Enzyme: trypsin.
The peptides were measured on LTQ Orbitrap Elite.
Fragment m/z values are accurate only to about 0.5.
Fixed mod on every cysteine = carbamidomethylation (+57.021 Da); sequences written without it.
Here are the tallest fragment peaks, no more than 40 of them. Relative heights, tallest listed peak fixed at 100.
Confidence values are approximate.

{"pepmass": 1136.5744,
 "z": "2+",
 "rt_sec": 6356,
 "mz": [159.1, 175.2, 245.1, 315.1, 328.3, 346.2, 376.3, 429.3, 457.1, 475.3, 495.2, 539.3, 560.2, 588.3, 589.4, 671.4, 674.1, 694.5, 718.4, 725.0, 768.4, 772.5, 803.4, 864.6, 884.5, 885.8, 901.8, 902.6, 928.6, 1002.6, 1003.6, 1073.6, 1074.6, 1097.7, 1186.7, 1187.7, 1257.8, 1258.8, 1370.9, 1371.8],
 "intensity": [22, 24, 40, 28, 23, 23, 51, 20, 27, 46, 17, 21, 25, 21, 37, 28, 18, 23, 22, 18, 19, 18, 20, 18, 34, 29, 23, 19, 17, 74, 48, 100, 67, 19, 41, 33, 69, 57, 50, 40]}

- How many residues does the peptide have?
  It has 22 residues.

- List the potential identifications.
  ETDEITNVIAIAGNLENVGGSR, probability 0.99

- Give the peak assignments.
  [(175.2, "y1"), (376.3, "y4"), (589.4, "y6"), (718.4, "y7"), (1002.6, "y10"), (1073.6, "y11"), (1186.7, "y12"), (1257.8, "y13"), (1370.9, "y14"), (346.2, "b3"), (588.3, "b5"), (803.4, "b7"), (928.6, "y9-17"), (328.3, "b3-18"), (457.1, "b4-18"), (671.4, "b6-18"), (884.5, "b8-18"), (475.3, "y5 or b4"), (1003.6, "y10 iso1"), (1074.6, "y11 iso1"), (1187.7, "y12 iso1"), (1258.8, "y13 iso1"), (1371.8, "y14 iso1")]

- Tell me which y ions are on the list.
  y1, y4, y6, y7, y10, y11, y12, y13 and y14.

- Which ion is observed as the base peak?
  The signal at m/z 1073.6 corresponds to y11, namely the last 11 residues (AGNLENVGGSR), charge 1+.

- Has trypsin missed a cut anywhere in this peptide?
  No, none.